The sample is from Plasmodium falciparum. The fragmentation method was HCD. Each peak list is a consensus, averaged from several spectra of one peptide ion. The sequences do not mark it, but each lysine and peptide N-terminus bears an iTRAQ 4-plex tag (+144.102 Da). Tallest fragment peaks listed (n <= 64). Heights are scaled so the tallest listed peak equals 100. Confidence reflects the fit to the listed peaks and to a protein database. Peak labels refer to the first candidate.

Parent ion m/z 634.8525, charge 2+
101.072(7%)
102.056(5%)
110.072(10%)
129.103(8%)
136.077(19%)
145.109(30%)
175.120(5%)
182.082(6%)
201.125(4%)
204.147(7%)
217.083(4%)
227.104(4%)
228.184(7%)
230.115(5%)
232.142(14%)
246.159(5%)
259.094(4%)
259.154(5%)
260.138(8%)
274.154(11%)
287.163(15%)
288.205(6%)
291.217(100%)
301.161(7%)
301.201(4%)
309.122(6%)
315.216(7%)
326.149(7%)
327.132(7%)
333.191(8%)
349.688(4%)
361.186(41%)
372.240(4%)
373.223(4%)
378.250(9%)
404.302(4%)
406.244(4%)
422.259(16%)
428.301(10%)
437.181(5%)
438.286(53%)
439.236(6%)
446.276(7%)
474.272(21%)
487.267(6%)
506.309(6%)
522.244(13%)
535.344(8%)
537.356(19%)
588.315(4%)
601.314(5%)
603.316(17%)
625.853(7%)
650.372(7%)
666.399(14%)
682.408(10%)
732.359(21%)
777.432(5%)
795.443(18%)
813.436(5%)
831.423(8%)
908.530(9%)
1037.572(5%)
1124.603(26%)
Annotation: 291.217 is y1; 438.286 is y2; 537.356 is y3; 666.399 is y4; 795.443 is y5; 908.530 is y6; 1037.572 is y7; 232.142 is b1; 361.186 is b2; 474.272 is b3; 603.316 is b4; 732.359 is b5; 831.423 is b6; 777.432 is y5-H2O; 204.147 is a1; 333.191 is a2; 446.276 is a3; 625.853 is prec-H2O++; 259.094 is internal EE; 102.056 is immonium E; 145.109 is intact tag
Match: SEIEEVFK (confidence 0.99)
PTMs: only the fixed ones; Formula: C52[13C]6H93N11[15N]2O18; Monoisotopic mass: 1267.6904 Da; Bond coverage: 7 of 7; Residues the ladder does not order: none